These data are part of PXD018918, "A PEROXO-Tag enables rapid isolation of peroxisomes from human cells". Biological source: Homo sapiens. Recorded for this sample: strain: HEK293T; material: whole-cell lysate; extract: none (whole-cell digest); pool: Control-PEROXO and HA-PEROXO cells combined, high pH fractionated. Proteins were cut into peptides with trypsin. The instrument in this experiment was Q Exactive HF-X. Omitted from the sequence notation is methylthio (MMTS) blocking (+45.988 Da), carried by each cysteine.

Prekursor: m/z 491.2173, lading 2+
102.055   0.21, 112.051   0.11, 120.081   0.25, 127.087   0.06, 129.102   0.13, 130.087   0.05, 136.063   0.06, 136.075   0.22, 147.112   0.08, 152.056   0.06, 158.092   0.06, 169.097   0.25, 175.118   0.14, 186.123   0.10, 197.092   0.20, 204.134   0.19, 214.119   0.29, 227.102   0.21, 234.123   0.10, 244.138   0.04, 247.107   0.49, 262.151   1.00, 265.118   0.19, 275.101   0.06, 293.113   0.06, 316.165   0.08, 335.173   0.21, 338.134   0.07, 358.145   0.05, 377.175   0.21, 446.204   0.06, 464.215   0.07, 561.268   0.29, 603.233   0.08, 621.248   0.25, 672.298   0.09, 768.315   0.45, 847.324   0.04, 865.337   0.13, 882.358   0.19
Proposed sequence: VNFEDDSR
Reliability: confident, 99%
Modified residues: none
Molecular formula: C40H60N12O17
Explained intensity: 52%
Backbone bonds with an ion: 6 of 7
Source protein: Protein transport protein Sec31A (SEC31A, O94979)
Protein positions: 479-486
Measured neutral mass: 980.420 Da
What each peak is: y1 at 175.118, y2 at 262.151, y3 at 377.175, y5 at 621.248, y6 at 768.315, y7 at 882.358, b2 at 214.119, y1-NH3 at 158.092, y2-H2O at 244.138, y5-H2O at 603.233, y7-NH3 at 865.337, b2-NH3 at 197.092, a2 at 186.123, immonium E at 102.055, immonium F at 120.081